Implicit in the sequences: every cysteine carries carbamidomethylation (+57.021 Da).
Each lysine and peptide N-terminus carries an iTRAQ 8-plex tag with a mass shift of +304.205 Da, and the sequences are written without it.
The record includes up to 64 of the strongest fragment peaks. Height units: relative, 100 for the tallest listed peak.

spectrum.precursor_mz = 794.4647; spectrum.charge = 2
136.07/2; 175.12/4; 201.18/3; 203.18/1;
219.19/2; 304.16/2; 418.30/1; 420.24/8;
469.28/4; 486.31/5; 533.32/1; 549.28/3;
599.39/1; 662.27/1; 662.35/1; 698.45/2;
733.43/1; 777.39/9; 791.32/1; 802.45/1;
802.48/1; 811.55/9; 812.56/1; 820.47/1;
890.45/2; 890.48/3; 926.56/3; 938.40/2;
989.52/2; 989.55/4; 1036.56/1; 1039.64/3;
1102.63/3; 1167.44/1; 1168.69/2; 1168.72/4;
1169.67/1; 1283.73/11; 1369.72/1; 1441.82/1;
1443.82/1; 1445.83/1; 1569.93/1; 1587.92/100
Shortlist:
1. DELDIVIPTIR	99%
Modified residues: only the fixed ones; Molecular formula: C64[13C]7H122N17[15N]O22; Calculated mass: 1586.9186 Da; Bonds covered: 8 of 10; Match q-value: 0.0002
Marked peaks:
ion	m/z
y(1)	175.12
b(1)	420.24
y(4)-NH3	469.28
y(4)	486.31
b(2)	549.28
y(5)	599.39
y(6)	698.45
b(4)	777.39
y(7)	811.55
b(5)	890.48
y(8)	926.56
b(6)	989.55
y(9)	1039.64
b(7)	1102.63
y(10)	1168.69
precursor	1587.92

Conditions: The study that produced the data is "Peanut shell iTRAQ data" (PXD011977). The biological material was derived from Arachis hypogaea. Conditions of this sample: run type: fraction series; material: shell; extract: high-pH reversed-phase peptide fraction; itraq channels: mixed treatment conditions. The protease used was trypsin. Which instrument? TripleTOF 5600.